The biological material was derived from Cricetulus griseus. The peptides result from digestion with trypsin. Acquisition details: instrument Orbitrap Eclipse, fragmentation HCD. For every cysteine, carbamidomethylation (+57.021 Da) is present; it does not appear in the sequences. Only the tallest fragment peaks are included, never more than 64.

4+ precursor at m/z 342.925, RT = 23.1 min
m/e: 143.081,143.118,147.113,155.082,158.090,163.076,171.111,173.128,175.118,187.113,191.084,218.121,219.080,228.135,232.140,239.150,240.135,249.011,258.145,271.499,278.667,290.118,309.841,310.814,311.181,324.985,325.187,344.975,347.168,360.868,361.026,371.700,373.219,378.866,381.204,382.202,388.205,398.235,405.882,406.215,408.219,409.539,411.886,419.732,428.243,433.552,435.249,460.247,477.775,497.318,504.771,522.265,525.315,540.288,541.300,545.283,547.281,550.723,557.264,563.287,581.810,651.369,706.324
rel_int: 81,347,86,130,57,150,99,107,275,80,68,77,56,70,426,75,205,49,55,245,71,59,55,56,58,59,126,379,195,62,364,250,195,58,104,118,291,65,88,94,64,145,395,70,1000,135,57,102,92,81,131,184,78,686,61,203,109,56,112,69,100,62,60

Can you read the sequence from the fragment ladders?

The precursor ion at m/z 342.925 carries charge 4+, so its neutral mass is 1367.671 Da.

y series, reading in from the C-terminus, initial value water plus a proton (19.018):
y1 175.118: +156.100 = R
y2 232.140: +57.022 = G
y3 347.168: +115.028 = D
y4 460.247: +113.079 = L/I
y5 547.281: +87.034 = S
Between the last y ion and the whole peptide (MH+): 821.40 = a gap, not read here

b series from the N-terminal end, starting value H+ (1.007):
b2 143.081: +142.074 = perhaps A + A
b3 290.118: +147.037 = M(+15.99)

From b 290.118, y 547.281 and the neutral mass: 532.29 = a gap, not read here

That gives {142.074}M[Oxidation]{532.29}SLDGR; these steps do not settle the rest. L is written for L/I.

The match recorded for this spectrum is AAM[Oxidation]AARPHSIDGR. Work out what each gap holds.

- AA: calculated 142.074, observed 142.074
- AARPH: calculated 532.287, observed 532.29
The peptide's calculated mass is 1367.673 Da.

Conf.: 99%
Annotation: 175.12 y1 | 232.14 y2 | 347.17 y3 | 460.25 y4 | 547.28 y5 | 504.77 y9(2+) | 540.29 y10(2+) | 409.54 y11(3+) | 143.08 b2 | 290.12 b3 | 158.09 y1-NH3 | 382.20 y7-H2O(2+)